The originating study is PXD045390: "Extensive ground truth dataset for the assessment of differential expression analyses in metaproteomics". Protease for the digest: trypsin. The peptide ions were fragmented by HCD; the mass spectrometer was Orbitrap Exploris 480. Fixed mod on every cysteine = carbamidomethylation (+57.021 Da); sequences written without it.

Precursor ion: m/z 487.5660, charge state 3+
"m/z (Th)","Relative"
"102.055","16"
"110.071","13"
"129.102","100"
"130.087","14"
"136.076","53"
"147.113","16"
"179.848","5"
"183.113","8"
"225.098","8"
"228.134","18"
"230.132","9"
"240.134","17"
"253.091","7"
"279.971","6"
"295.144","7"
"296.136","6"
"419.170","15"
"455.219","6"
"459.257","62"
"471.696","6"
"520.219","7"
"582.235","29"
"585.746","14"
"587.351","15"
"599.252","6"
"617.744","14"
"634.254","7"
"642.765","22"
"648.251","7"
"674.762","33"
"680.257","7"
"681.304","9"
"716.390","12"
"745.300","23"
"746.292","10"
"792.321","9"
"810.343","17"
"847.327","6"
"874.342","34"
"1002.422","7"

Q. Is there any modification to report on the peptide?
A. Yes, oxidation on M1.

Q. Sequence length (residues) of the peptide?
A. 11 amino acid residues.

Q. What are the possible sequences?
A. {"M[+15.9949]RDYYEKPSQK": "near certain, 99%"}

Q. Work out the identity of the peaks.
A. 147.113 y1, 459.257 y4, 230.132 y4^2+, 587.351 y5, 716.390 y6, 419.170 b3, 582.235 b4, 745.300 b5, 874.342 b6, 129.102 y1-18, 130.087 y1-17, 681.304 b5-64, 810.343 b6-64, 102.055 immonium E, 136.076 immonium Y

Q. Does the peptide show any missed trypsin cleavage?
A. The chain stayed uncut after R2, which makes 1.

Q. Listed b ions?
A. b3, b4, b5 and b6.

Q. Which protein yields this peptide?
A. Small ribosomal subunit protein bS21B (rpsU2, Q1MBR4, Rhizobium johnstonii), residues 32 to 42; it is shared, with other genes numbering 1.